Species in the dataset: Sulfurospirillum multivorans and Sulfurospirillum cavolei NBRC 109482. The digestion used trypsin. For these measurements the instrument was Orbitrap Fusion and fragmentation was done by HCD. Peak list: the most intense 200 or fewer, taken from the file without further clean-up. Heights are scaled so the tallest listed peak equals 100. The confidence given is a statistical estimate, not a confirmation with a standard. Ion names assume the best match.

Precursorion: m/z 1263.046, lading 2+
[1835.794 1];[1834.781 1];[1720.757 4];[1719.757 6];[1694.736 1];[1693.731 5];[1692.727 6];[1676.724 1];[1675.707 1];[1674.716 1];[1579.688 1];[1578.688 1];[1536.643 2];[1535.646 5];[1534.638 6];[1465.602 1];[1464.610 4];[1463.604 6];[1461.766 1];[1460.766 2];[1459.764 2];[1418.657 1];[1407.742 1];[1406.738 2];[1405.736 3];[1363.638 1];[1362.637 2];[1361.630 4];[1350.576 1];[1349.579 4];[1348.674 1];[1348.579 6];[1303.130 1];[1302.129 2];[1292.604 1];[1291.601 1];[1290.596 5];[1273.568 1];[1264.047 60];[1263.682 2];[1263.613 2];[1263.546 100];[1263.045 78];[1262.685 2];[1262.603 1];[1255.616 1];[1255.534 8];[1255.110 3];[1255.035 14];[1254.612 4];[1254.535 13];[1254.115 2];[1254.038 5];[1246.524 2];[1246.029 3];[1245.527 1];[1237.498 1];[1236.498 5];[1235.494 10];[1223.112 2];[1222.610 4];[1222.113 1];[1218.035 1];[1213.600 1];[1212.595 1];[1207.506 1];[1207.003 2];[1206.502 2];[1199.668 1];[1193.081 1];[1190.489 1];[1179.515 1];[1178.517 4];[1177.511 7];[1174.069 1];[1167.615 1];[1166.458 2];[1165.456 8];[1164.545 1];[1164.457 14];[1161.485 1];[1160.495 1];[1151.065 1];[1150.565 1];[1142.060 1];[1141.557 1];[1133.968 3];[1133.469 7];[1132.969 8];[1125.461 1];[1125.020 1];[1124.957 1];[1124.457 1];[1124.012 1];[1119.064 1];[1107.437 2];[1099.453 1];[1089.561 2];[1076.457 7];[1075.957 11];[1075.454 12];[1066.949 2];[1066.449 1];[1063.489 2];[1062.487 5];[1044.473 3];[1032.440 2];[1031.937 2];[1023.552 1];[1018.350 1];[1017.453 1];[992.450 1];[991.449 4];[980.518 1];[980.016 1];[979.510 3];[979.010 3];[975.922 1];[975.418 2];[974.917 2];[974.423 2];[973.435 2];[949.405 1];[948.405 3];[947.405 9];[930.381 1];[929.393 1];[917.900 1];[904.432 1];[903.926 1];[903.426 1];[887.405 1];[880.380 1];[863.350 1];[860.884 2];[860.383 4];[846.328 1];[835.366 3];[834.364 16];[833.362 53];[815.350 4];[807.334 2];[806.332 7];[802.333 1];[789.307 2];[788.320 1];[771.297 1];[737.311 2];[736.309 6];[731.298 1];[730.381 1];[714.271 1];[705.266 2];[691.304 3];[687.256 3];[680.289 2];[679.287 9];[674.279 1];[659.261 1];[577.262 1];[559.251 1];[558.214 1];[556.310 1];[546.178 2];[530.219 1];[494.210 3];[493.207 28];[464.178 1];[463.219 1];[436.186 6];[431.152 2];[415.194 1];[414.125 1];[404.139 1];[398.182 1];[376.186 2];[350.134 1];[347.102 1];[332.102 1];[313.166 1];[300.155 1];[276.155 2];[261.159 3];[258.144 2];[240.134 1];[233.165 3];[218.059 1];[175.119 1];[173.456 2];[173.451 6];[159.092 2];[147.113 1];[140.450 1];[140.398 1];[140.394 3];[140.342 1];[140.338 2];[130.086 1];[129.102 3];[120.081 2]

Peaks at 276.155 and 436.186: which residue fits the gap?
The separation is 160.031, consistent with cysteine (C) with carbamidomethylation at residue mass 160.031.

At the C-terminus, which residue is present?
Lysine, i.e. K.

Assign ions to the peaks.
m/z 1263.546: prec²⁺ M+1
m/z 1263.045: prec²⁺
m/z 1264.047: prec²⁺ M+2
m/z 833.362: y7
m/z 493.207: y4
m/z 834.364: y7 M+1
m/z 1255.035: prec-NH3²⁺ M+1
m/z 1164.457: y10
m/z 1254.535: prec-NH3²⁺
m/z 1075.454: y20²⁺
m/z 1075.957: y20²⁺ M+1
m/z 1235.494: y11
m/z 947.405: y8
m/z 679.287: y5
m/z 1165.456: y10 M+1
m/z 1255.534: prec-NH3²⁺ M+2
m/z 1132.969: y21²⁺
m/z 806.332: b7
m/z 1076.457: y20²⁺ M+2
m/z 1133.469: y21²⁺ M+1
m/z 1177.511: b11
m/z 736.309: y6
m/z 1692.727: b16
m/z 1534.638: y14
m/z 1463.604: y13
m/z 1348.579: y12
m/z 436.186: y3
m/z 1719.757: y16
m/z 1693.731: b16 M+1
m/z 1254.038: prec-H2O²⁺
m/z 1236.498: y11 M+1
m/z 1062.487: b10
m/z 1535.646: y14 M+1
m/z 1290.596: b12
m/z 1720.757: y16 M+1
m/z 1349.579: y12 M+1
m/z 1178.517: b11 M+1
m/z 815.350: y7-H2O
m/z 1361.630: b13
m/z 1464.610: y13 M+1
m/z 860.383: y16²⁺
m/z 991.449: b9
m/z 687.256: int. PGWGC[+57.0215]E
m/z 948.405: y8 M+1
m/z 494.210: y4 M+1
m/z 233.165: a2
m/z 1044.473: b10-H2O
m/z 129.102: y1-H2O
m/z 261.159: b2
m/z 835.366: y7 M+2
m/z 1133.968: y21²⁺ M+2
m/z 691.304: b6
m/z 789.307: b7-NH3
m/z 1107.437: y9
m/z 376.186: b3
m/z 737.311: y6 M+1
m/z 1063.489: b10 M+1
m/z 680.289: y5 M+1
m/z 276.155: y2
m/z 807.334: b7 M+1
m/z 258.144: y2-H2O
m/z 1362.637: b13 M+1
m/z 120.081: immonium F
m/z 431.152: int. DSNN
m/z 1166.458: y10 M+2
m/z 860.884: y16²⁺ M+1
m/z 1536.643: y14 M+2
m/z 1206.502: y22²⁺
m/z 1031.937: y19²⁺
m/z 1207.003: y22²⁺ M+1
m/z 159.092: immonium W
m/z 1066.949: y20-H2O²⁺ M+1
m/z 1032.440: y19²⁺ M+1
m/z 973.435: b9-H2O
m/z 974.423: b9-NH3
m/z 1291.601: b12 M+1
m/z 1578.688: b15
m/z 1237.498: y11 M+2
m/z 1124.957: y21-NH3²⁺ M+1
m/z 930.381: y8-NH3
m/z 147.113: y1
m/z 846.328: b8-NH3
m/z 1675.707: b16-NH3
m/z 1207.506: y22²⁺ M+2
m/z 1066.449: y20-H2O²⁺
m/z 1262.603: a12
m/z 992.450: b9 M+1
m/z 1179.515: b11 M+2
m/z 1579.688: b15 M+1
m/z 1834.781: y17
m/z 130.086: y1-NH3
m/z 674.279: b6-NH3
m/z 347.102: int. GC[+57.0215]E
m/z 1273.568: b12-NH3
m/z 463.219: b4
m/z 577.262: b5
m/z 300.155: int. ADL
m/z 350.134: int. FDS
m/z 404.139: int. WGC[+57.0215]
m/z 1676.724: b16-NH3 M+1
m/z 558.214: int. PGWGC[+57.0215]
m/z 863.350: b8
m/z 929.393: y8-H2O
m/z 218.059: int. GC[+57.0215]
m/z 1292.604: b12 M+2
m/z 1694.736: b16 M+2
m/z 398.182: int. PGWG
m/z 1465.602: y13 M+2
m/z 1124.457: y21-NH3²⁺
m/z 917.900: y17²⁺
m/z 1835.794: y17 M+1
m/z 1350.576: y12 M+2
m/z 559.251: b5-H2O
m/z 1418.657: b14
m/z 1125.461: y21-NH3²⁺ M+2
m/z 949.405: y8 M+2
m/z 1160.495: b11-NH3
m/z 332.102: int. GC[+57.0215]N
m/z 1674.716: b16-H2O
m/z 415.194: int. NDGK
m/z 464.178: int. FDSN
m/z 1363.638: b13 M+2
m/z 788.320: b7-H2O

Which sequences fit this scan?
* LFDSNNDGKADLAGC[+57.0215]NPGWGC[+57.0215]EK - 99%

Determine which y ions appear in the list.
y1, y2, y3, y4, y5, y6, y7, y8, y9, y10, y11, y12, y13, y14, y16, y17, y19, y20, y21 and y22.

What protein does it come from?
L-proline glycine betaine binding ABC transporter protein ProX (proX, A0AA86AIF1, Sulfurospirillum multivorans), residues 150 to 172.

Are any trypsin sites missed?
missed=1; after K9.

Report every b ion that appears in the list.
b2, b3, b4, b5, b6, b7, b8, b9, b10, b11, b12, b13, b14, b15 and b16.